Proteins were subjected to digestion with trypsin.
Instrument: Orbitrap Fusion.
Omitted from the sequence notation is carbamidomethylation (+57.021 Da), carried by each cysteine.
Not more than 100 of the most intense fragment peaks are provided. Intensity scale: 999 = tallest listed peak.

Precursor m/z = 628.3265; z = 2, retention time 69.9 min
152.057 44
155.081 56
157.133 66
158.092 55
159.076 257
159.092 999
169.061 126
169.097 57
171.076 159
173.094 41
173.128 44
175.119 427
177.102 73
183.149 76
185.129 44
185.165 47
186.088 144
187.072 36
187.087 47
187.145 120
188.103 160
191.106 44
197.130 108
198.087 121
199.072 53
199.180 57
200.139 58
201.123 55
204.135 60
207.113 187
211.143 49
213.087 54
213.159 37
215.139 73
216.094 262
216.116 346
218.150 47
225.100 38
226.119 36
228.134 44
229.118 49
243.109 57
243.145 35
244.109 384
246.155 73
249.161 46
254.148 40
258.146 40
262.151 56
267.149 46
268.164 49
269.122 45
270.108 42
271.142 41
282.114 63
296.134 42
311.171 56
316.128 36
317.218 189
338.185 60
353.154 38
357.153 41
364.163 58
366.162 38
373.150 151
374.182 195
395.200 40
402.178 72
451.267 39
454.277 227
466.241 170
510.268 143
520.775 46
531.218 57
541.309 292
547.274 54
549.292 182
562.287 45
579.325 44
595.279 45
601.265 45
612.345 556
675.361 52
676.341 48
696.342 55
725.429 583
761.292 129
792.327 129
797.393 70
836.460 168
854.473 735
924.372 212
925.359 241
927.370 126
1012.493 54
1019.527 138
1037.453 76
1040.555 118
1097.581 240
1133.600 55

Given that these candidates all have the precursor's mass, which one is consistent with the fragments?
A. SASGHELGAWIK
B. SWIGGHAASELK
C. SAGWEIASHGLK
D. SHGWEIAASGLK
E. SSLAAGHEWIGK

C, i.e. SAGWEIASHGLK. Matched b and y ions: 3 for A, 0 for B, 14 for C, 2 for D and 2 for E.

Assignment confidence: 99%
Explained peaks: 157.133 -> int IA-CO, 159.076 -> b2, 159.092 -> imm. W, 185.129 -> int IA, 188.103 -> a3, 198.087 -> b3-H2O, 216.094 -> b3, 225.100 -> int SH, 244.109 -> int GW, 296.134 -> int ASH, 316.128 -> int WE, 317.218 -> y3, 353.154 -> int ASHG, 373.150 -> int GWE, 374.182 -> a4, 395.200 -> int SHGL, 402.178 -> b4, 454.277 -> y4, 520.775 -> y9++, 531.218 -> b5, 541.309 -> y5, 549.292 -> y10++, 612.345 -> y6, 725.429 -> y7, 836.460 -> y8-H2O, 854.473 -> y8, 1040.555 -> y9, 1097.581 -> y10